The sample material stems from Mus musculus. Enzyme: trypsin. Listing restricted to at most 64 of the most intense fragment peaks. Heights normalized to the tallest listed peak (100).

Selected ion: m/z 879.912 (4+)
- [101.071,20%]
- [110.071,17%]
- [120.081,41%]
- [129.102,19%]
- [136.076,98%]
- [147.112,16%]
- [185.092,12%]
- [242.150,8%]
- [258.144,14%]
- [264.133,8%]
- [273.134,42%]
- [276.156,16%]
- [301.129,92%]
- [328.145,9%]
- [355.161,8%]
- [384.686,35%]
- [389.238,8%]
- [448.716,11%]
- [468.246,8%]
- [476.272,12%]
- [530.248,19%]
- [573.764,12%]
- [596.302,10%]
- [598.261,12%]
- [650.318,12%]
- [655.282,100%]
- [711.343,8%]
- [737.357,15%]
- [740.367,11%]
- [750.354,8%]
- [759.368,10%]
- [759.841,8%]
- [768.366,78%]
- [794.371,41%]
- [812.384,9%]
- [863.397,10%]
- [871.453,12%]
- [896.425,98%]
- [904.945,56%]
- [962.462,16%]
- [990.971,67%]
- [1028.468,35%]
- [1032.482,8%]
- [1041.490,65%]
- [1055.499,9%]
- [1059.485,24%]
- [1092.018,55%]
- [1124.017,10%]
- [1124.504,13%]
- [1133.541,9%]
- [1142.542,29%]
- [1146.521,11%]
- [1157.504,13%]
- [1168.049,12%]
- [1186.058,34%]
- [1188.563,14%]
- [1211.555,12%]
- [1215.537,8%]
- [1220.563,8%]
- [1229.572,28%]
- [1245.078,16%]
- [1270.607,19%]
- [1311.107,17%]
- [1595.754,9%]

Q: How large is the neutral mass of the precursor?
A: 3515.619 Da, calculated as (m/z − 1.00728) × 4.

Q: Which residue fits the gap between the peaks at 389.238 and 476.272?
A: For a gap of 87.034, the match is serine (S), with residue mass 87.032.

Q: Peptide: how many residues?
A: Its length is 32 residues.

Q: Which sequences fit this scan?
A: HYPEAGIQYSSTTTGDGRPLDIEFSGSC(pam)SLEK
Chance of being right: 90%
Competing matches: none in contention

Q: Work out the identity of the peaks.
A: 147.112 y1, 276.156 y2, 389.238 y3, 476.272 y4, 650.318 y5, 737.357 y6, 794.371 y7, 1028.468 y9, 1157.504 y10, 1270.607 y11, 1595.754 y14, 904.945 y16++, 962.462 y17++, 990.971 y18++, 1041.490 y19++, 1092.018 y20++, 1142.542 y21++, 1186.058 y22++, 1229.572 y23++, 1311.107 y24++, 301.129 b2, 598.261 b5, 655.282 b6, 328.145 b6++, 768.366 b7, 384.686 b7++, 896.425 b8, 448.716 b8++, 1059.485 b9, 530.248 b9++, 1146.521 b10, 573.764 b10++, 711.343 b20+++, 1124.017 b21++, 1245.078 b23++, 129.102 y1-H2O, 258.144 y2-H2O, 863.397 y8-H2O, 1032.482 y19-H2O++, 1133.541 y21-H2O++, 1220.563 y23-H2O++, 750.354 b7-H2O, 1215.537 b11-H2O, 759.841 b14-H2O++, 273.134 a2, 740.367 a7, 242.150 int. IQ, 355.161 int. PEAG, 468.246 int. PEAGI, 596.302 int. PEAGIQ, 101.071 Q immonium, 110.071 H immonium, 120.081 F immonium, 136.076 Y immonium